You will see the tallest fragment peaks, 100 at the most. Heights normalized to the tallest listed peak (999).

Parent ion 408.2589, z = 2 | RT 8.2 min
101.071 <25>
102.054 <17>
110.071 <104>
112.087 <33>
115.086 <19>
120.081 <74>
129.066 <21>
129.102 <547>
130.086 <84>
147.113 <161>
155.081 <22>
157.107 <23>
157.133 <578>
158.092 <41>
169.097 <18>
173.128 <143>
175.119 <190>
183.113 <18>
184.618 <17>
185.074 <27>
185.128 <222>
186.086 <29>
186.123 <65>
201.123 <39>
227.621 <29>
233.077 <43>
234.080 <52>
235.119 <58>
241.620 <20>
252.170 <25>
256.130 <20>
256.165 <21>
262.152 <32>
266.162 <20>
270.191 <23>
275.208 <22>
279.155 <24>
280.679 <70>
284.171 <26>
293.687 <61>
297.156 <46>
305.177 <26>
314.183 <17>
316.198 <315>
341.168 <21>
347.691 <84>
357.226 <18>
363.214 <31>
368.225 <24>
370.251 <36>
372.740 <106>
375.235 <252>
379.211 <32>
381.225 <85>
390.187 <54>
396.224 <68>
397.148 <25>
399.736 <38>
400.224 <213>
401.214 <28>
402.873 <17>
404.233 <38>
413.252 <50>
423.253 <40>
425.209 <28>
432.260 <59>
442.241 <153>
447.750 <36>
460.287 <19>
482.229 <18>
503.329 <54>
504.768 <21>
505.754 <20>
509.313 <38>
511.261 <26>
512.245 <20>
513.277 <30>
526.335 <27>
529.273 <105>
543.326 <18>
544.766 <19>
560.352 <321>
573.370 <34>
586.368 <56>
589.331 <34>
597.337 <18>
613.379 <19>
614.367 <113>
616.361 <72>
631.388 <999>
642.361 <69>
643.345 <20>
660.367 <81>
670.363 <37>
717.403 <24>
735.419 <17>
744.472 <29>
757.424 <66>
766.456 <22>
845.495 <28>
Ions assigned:
| m/z | ion |
|---|---|
| 175.119 | y1 |
| 262.152 | y2 |
| 375.235 | y3 |
| 503.329 | y4 |
| 252.170 | y4²⁺ |
| 560.352 | y5 |
| 280.679 | y5²⁺ |
| 631.388 | y6 |
| 316.198 | y6²⁺ |
| 744.472 | y7 |
| 372.740 | y7²⁺ |
| 185.128 | b2 |
| 256.165 | b3 |
| 157.107 | y1-H2O |
| 158.092 | y1-NH3 |
| 357.226 | y3-H2O |
| 543.326 | y5-NH3 |
| 613.379 | y6-H2O |
| 614.367 | y6-NH3 |
| 157.133 | a2 |
| 101.071 | internal AG-CO |
| 129.066 | internal AG |
| 173.128 | internal IS-CO |
| 183.113 | internal IS-H2O |
| 186.123 | internal GK |
| 201.123 | internal IS |
| 112.087 | imm R-NH3 |
Likeliest peptide: AIAGKISR - firm
Formula: C35H66N12O10; Theoretical neutral mass: 814.5025 Da; Precursor mass error: +0.9 ppm; Backbone bonds with an ion: 7 of 7; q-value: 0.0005; From protein: Ribonuclease G (Amuc_0541, B2UP09); Protein positions: 256-263; Organism: Akkermansia muciniphila; Measured neutral mass: 814.503 Da; Stretches of unproven order: none

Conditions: The sample was prepared from Akkermansia muciniphila ATCC BAA-835. The protein sample was treated with trypsin for digestion. Fragmentation by HCD; spectra measured on Orbitrap Exploris 480.